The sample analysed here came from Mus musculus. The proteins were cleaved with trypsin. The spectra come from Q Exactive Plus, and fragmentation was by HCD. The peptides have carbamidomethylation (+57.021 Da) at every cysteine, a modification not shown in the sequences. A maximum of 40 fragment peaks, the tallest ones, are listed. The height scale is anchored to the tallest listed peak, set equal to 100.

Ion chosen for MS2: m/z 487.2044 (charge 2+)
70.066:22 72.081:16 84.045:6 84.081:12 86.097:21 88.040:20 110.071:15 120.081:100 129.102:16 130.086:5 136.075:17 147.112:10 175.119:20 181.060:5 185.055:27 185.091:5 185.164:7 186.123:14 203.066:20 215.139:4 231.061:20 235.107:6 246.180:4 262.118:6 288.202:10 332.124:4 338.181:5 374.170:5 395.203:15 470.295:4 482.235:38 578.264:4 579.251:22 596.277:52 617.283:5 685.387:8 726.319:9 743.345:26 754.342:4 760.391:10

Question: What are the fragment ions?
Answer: 175.119 is y1, 338.181 is y2, 395.203 is y3, 482.235 is y4, 596.277 is y5, 743.345 is y6, 231.061 is b2, 578.264 is y5-H2O, 579.251 is y5-NH3, 726.319 is y6-NH3, 88.040 is a1, 203.066 is a2, 262.118 is internal FN, 120.081 is imm(F), 136.075 is imm(Y)

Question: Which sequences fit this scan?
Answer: DDFNSGYR (99%)

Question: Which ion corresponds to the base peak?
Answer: The peak at m/z 120.081 is imm(F): the immonium ion of phenylalanine.